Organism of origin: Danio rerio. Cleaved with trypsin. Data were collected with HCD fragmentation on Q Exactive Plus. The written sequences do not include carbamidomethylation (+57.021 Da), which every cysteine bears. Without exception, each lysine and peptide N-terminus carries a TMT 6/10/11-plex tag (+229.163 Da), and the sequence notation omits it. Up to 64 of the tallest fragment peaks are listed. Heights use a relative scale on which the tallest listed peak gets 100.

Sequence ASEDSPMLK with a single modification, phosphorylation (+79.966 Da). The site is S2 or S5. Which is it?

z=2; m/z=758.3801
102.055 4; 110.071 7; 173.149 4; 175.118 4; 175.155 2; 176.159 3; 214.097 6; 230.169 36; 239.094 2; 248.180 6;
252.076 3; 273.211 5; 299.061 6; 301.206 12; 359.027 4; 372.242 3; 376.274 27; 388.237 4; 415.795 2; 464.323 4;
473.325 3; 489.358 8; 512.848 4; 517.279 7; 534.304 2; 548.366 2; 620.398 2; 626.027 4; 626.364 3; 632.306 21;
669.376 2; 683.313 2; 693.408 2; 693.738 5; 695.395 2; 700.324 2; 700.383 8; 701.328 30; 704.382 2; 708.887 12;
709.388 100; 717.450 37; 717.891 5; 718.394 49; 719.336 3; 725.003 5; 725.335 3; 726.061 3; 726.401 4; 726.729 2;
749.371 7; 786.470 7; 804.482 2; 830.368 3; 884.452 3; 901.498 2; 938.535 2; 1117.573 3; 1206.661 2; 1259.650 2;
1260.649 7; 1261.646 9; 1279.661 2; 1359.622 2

The site is S5, that is, ASEDS(+79.97)PMLK. Supporting ion data: b2 at 388.237, b3 at 517.279 and b4 at 632.306. Fit: S5, not S2.

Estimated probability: 99%
Matched peaks: E immonium (102.06), tag ion (230.17), a1 (273.21), b1 (301.21), y1 (376.27), b2 (388.24), y2 (489.36), b3 (517.28), y3 (620.40), b4 (632.31), b5-H3PO4 (701.33), precursor-H3PO4++ (709.39), y4 (717.45), precursor-H2O++ (749.37), y5-H3PO4 (786.47), y5 (884.45), y6-H3PO4 (901.50), y8-H3PO4 (1117.57)